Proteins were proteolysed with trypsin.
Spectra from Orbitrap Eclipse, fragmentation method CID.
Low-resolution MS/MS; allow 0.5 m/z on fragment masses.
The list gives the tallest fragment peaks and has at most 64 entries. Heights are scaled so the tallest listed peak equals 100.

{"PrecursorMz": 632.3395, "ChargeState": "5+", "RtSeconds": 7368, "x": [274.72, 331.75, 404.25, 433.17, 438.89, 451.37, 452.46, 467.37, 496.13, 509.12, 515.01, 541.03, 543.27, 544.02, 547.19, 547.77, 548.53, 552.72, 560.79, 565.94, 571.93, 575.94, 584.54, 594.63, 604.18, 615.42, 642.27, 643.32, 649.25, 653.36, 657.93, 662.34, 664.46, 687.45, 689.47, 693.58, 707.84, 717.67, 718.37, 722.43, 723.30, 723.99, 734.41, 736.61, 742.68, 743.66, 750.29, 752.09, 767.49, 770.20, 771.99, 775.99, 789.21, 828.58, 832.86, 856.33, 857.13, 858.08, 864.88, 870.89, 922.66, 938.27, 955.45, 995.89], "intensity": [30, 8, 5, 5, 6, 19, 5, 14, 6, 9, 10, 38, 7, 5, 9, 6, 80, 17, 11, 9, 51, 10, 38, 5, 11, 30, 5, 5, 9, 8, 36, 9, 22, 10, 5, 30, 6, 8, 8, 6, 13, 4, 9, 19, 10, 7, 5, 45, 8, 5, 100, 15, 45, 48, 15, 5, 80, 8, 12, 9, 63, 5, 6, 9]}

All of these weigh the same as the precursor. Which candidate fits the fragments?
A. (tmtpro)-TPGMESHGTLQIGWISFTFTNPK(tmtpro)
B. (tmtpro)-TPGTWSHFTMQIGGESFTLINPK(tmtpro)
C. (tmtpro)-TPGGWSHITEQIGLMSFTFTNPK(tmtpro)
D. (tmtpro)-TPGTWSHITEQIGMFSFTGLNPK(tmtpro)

Best fit: D
Matches (b and y ions) = 9 for A, 9 for B, 7 for C and 21 for D.

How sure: 99%
Matched peaks: 771.99 [b(11)^2+] | 857.13 [b(13)^2+] | 548.53 [y(2)] | 922.66 [b(14)^2+] | 828.58 [b(12)^2+] | 752.09 [y(11)^2+] | 541.03 [y(7)^2+] | 451.37 [y(1)] | 775.99 [y(4)] | 832.86 [y(5)] | 560.79 [b(3)] | 452.46 [y(1) M+1]